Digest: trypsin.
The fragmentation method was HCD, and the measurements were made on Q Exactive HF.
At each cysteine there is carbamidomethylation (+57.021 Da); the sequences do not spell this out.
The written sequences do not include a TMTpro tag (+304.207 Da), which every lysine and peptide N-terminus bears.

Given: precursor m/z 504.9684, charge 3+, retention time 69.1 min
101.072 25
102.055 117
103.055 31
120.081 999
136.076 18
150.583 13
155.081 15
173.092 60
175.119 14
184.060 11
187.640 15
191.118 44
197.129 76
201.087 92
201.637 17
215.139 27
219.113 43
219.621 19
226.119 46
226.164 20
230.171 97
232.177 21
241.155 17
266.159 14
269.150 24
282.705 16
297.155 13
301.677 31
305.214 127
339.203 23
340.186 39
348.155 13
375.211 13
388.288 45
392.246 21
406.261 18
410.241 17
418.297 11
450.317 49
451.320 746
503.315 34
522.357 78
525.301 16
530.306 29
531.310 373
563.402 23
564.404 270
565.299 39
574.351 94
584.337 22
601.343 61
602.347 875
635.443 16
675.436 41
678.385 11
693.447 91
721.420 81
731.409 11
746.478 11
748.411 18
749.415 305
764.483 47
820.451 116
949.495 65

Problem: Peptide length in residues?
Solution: 8 residues long.

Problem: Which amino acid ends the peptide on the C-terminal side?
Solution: K, lysine.

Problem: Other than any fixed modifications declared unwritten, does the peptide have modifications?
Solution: No, none.

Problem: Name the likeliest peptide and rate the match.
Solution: PEAFAELK
Match confidence: 99%

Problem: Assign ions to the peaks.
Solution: 451.320 is y1, 226.164 is y1^2, 564.404 is y2, 282.705 is y2^2, 693.447 is y3, 764.483 is y4, 531.310 is b2, 602.347 is b3, 749.415 is b4, 820.451 is b5, 949.495 is b6, 675.436 is y3-H2O, 746.478 is y4-H2O, 584.337 is b3-H2O, 731.409 is b4-H2O, 503.315 is a2, 574.351 is a3, 721.420 is a4, 173.092 is internal EA-CO, 191.118 is internal AF-CO, 201.087 is internal EA, 219.113 is internal AF, 348.155 is internal EAF, 102.055 is imm E, 120.081 is imm F, 305.214 is cleaved tag

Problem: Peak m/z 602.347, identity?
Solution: The ion b3 gives the peak at m/z 602.347; it corresponds to the first 3 residues (PEA), charge 1+.

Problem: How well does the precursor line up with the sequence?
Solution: A theoretical m/z of 504.9688 puts the error at -0.7 ppm.

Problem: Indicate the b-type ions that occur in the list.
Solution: b2, b3, b4, b5 and b6.

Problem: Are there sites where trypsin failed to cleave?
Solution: No missed sites.